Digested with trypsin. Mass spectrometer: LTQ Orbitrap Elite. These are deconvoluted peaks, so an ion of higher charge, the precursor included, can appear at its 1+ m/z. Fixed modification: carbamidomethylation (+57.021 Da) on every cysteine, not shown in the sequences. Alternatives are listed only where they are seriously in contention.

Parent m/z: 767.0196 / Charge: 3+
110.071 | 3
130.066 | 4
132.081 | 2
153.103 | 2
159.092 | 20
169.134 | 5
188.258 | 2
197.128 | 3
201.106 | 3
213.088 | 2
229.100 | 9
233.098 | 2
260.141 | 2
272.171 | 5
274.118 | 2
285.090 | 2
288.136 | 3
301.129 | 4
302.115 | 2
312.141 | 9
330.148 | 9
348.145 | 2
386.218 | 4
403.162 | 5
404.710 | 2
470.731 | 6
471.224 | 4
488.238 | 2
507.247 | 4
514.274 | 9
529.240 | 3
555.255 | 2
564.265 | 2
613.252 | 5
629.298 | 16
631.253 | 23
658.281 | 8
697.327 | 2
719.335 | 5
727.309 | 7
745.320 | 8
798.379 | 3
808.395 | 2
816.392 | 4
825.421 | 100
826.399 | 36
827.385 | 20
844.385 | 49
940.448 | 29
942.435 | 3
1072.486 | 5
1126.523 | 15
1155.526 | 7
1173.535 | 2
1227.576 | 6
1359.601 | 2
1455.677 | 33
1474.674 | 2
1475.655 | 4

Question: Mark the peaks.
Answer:
- y(2) +PR, 272.171
- y(3) +N, 386.218
- y(4) +Q, 514.274
- y(5) +D, 629.298
- y(7) +PV, 825.421
- y(8) +D, 940.448
- y(8)^2, 470.731
- y(9) +W, 1126.523
- y(10) +T, 1227.576
- y(12) +PM, 1455.677
- y(16)^2, 942.435
- b(2) +HY, 301.129
- b(4) +DL, 529.240
- b(5) +E, 658.281
- b(6) +S, 745.320
- b(7) +V, 844.385
- b(8)^2 +P, 471.224
- b(9) +M, 1072.486
- b(10) +T, 1173.535
- b(11) +W, 1359.601
- y(7)-17, 808.395
- y(9)-17^2, 555.255
- y(12)-18^2, 719.335
- b(6)-18, 727.309
- b(10)-18, 1155.526
- a(7), 816.392
- int. VP-28, 169.134
- int. VP, 197.128
- int. PM-28, 201.106
- int. DP, 213.088
- int. PM, 229.100
- int. TW-28, 260.141
- int. WD-28, 274.118
- int. TW, 288.136
- int. WD, 302.115
- int. PMT-18, 312.141
- int. PMT, 330.148
- int. TWD, 403.162
- int. PMTWD, 631.253
- imm(H), 110.071
- imm(W), 159.092

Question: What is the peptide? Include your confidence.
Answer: HYDLESVPMTWDPVDQNPR
Est. probability: 0.99
Not ruled out: nothing close

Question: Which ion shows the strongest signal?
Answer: The peak at m/z 825.421 is y(7): the last 7 residues (PVDQNPR), charge 1+.

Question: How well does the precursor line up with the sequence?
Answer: The theoretical m/z is 767.0198, which gives an error of -0.2 ppm.

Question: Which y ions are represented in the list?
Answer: y2, y3, y4, y5, y7, y8, y9, y10, y12 and y16.

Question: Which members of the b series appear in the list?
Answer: b2, b4, b5, b6, b7, b8, b9, b10 and b11.